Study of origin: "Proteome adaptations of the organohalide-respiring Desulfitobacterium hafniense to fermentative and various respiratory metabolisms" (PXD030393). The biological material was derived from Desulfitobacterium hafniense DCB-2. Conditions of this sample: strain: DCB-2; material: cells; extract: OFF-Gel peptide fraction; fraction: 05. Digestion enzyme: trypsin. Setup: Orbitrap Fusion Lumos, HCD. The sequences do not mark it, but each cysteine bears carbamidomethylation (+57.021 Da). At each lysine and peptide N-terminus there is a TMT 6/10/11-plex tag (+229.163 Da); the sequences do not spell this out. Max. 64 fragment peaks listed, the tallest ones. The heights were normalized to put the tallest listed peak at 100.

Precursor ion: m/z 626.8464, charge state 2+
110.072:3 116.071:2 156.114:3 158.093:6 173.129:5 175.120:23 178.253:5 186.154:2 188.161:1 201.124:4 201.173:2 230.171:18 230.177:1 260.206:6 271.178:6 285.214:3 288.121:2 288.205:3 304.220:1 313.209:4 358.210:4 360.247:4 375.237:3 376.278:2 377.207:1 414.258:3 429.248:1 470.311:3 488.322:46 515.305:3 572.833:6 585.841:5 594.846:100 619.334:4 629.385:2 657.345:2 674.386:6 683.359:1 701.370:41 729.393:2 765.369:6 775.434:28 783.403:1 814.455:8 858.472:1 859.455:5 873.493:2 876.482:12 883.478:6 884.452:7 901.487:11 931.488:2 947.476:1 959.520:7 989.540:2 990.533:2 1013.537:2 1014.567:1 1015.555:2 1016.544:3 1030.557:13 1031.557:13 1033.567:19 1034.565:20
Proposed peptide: M[+15.9949]TTADLSLR (99%)
Modified residues: oxidation on M1 | Elemental formula: C49[13C]4H94N13[15N]O18S | Precursor mass error: +6.9 ppm | Backbone bonds with an ion: 7 of 8 | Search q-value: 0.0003 | From protein: Catalase-peroxidase (katG, Q24YU1) | Neutral mass: 1251.678 Da
Peak assignments: 158.093 -> y(1)-NH3, 175.120 -> y(1), 230.171 -> whole tag, 271.178 -> y(2)-NH3, 288.121 -> int(TAD), 288.205 -> y(2), 358.210 -> y(3)-NH3, 375.237 -> y(3), 377.207 -> b(1), 414.258 -> b(2)-CH4SO, 470.311 -> y(4)-H2O, 488.322 -> y(4), 515.305 -> b(3)-CH4SO, 594.846 -> parent-CH4SO^2, 674.386 -> y(6), 701.370 -> b(5)-CH4SO, 765.369 -> b(5), 775.434 -> y(7), 814.455 -> b(6)-CH4SO, 858.472 -> y(8)-H2O, 859.455 -> y(8)-NH3, 876.482 -> y(8), 901.487 -> b(7)-CH4SO, 947.476 -> b(7)-H2O, 1014.567 -> b(8)-CH4SO